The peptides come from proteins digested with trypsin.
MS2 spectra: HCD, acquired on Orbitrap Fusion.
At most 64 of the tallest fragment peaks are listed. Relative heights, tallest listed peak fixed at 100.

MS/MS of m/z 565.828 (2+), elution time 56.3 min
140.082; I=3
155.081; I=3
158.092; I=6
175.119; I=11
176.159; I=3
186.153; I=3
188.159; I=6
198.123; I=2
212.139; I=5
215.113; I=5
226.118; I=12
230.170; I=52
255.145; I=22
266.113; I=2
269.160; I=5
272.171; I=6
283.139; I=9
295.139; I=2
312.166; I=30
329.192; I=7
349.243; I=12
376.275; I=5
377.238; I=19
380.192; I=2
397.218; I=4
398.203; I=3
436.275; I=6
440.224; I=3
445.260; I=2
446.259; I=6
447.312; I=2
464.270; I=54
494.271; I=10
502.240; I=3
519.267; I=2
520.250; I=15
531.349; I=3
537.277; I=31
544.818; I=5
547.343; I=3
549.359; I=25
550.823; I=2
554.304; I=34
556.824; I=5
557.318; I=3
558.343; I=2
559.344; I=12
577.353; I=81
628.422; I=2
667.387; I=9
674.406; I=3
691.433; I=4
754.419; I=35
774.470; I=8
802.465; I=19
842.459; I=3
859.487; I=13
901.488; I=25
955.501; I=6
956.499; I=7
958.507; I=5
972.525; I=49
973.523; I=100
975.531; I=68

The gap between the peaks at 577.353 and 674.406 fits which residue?
Peak-to-peak difference 97.053; matches proline (P), residue mass 97.053.

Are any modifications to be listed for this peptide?
Yes, this peptide has a TMT 6/10/11-plex tag on the N-terminus.

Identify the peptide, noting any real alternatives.
[TMT6plex]-FSIPQGPR
Conf.: 99%
Also possible: none

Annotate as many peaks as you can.
155.081: internal-GP, 158.092: y1-NH3, 175.119: y1, 198.123: internal-PQ-CO, 226.118: internal-PQ, 230.170: whole tag, 255.145: y2-NH3, 272.171: y2, 283.139: internal-PQG, 312.166: y3-NH3, 329.192: y3, 349.243: a1, 377.238: b1, 380.192: internal-PQGP, 436.275: a2, 440.224: y4-NH3, 446.259: b2-H2O, 464.270: b2, 537.277: y5-NH3, 549.359: a3, 554.304: y5, 556.824: prec-H2O²⁺, 557.318: prec-NH3²⁺, 559.344: b3-H2O, 577.353: b3, 667.387: y6, 674.406: b4, 754.419: y7, 774.470: a5, 802.465: b5, 842.459: b6-NH3, 859.487: b6

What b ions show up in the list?
b1, b2, b3, b4, b5 and b6.